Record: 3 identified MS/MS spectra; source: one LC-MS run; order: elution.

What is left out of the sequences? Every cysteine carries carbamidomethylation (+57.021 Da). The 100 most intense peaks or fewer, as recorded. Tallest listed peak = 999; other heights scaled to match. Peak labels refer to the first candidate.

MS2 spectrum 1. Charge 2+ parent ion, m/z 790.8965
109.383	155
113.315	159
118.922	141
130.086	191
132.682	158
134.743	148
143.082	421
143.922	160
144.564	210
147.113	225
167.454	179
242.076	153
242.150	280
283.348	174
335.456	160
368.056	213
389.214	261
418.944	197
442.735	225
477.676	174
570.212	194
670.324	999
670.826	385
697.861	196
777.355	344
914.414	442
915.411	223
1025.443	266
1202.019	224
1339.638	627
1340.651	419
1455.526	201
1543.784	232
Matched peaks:
ion	m/z
y1	147.113
y4	389.214
y7	777.355
y8	914.414
y12	1339.638
y12²⁺	670.324
b2	143.082
b3	242.150
y1-NH3	130.086
y9-NH3	1025.443
y12²⁺ isotope	670.826
y8 isotope	915.411
y12 isotope	1340.651
Sequence: AAVPSIQHCLDNGAK
Certainty: high
Explained intensity: 58%
Order not shown by the fragments: P4-Q7, C9-D11, N12-A14

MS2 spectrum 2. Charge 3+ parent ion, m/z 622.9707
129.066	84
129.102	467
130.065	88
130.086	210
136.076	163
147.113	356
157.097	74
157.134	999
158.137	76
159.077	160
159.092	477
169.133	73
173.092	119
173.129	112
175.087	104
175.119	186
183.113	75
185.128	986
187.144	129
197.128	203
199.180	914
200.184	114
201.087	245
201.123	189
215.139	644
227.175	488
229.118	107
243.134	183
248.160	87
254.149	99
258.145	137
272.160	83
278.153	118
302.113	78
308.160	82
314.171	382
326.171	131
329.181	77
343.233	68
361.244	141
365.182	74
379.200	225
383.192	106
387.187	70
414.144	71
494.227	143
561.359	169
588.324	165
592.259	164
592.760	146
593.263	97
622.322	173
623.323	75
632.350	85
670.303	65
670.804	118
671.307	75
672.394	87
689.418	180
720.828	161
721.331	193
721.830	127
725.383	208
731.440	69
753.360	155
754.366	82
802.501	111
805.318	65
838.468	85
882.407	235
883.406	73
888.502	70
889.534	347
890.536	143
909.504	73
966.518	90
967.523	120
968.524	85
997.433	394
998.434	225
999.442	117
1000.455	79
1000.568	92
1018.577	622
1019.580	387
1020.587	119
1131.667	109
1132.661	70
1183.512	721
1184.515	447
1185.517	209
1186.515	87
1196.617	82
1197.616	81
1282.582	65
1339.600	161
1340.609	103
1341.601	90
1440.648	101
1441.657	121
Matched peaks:
ion	m/z
y1	147.113
y2	278.153
y3	379.200
y4	494.227
y6	753.360
y7	882.407
y8	997.433
y9	1183.512
y9²⁺	592.259
y10	1282.582
y11	1339.600
y11²⁺	670.303
y12	1440.648
y12²⁺	720.828
b2	185.128
b3	314.171
y1-H2O	129.102
y1-NH3	130.086
a2	157.134
ITG-H2O internal	254.149
TGV internal	258.145
ITG internal	272.160
immonium W	159.092
a2 isotope	158.137
y9²⁺ isotope	592.760
y9²⁺ 2nd isotope	593.263
y12²⁺ isotope	721.331
y12²⁺ 2nd isotope	721.830
y6 isotope	754.366
y7 isotope	883.406
y8 isotope	998.434
y8 2nd isotope	999.442
y9 isotope	1184.515
y9 2nd isotope	1185.517
y9 3rd isotope	1186.515
y11 isotope	1340.609
y11 2nd isotope	1341.601
y12 isotope	1441.657
Sequence: LAEITGVWDEMKDTMK
Certainty: very high
Explained intensity: 48%
Order not shown by the fragments: L1-A2, M11-K12

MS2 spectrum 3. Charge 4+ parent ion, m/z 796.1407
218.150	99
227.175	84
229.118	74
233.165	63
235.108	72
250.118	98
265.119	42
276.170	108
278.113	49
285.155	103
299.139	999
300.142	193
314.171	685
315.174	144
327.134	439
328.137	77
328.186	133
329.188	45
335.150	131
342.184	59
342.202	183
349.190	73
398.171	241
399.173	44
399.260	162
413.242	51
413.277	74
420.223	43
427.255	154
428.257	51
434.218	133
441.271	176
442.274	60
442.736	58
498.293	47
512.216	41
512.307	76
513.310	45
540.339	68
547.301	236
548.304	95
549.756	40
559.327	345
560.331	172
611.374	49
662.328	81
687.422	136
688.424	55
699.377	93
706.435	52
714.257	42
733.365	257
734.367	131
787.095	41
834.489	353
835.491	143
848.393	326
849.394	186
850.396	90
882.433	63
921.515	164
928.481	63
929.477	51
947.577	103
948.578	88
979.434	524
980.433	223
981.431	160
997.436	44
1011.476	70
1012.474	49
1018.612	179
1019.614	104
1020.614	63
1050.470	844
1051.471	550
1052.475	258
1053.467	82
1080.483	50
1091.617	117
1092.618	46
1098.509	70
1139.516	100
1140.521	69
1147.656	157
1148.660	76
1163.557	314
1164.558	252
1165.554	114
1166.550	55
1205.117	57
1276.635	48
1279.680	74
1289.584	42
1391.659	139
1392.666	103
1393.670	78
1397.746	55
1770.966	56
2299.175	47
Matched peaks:
ion	m/z
y2	218.150
y3	349.190
y5	559.327
y6	687.422
y7	834.489
y8	947.577
y9	1018.612
y10	1147.656
y12	1397.746
y12²⁺	699.377
y19³⁺	733.365
b2	327.134
b3	398.171
a2	299.139
AVN internal	285.155
PIM internal	342.184
a2 isotope	300.142
b2 isotope	328.137
b3 isotope	399.173
y5 isotope	560.331
y6 isotope	688.424
y7 isotope	835.491
y8 isotope	948.578
y9 isotope	1019.614
y9 2nd isotope	1020.614
y10 isotope	1148.660
Sequence: YYAVNYPLRDGIDDESYEAIFKPIMAK
Certainty: very high
Explained intensity: 33%
Order not shown by the fragments: V4-L8, R9-E15, S16-Y17, P23-I24, A26-K27
Probably co-isolated: VVDLLAMDADIVCR (2+), giving b3 314.171, y2 335.150, b4 427.255, y3 434.218, b5 540.339, y4 547.301, b6 611.374, y5 662.328, y7 848.393, b9 928.481, y8 979.434, y9 1050.470, y10 1163.557, y11 1276.635, y12 1391.659

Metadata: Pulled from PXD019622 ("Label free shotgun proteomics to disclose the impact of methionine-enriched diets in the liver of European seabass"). Derived from Dicentrarchus labrax. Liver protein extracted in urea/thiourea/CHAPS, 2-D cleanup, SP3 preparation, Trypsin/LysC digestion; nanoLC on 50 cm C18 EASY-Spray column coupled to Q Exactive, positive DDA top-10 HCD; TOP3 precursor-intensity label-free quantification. Sample conditions: material: liver; time: 85 days of feeding. The protein sample was treated with trypsin for digestion. Spectra were acquired on Q Exactive.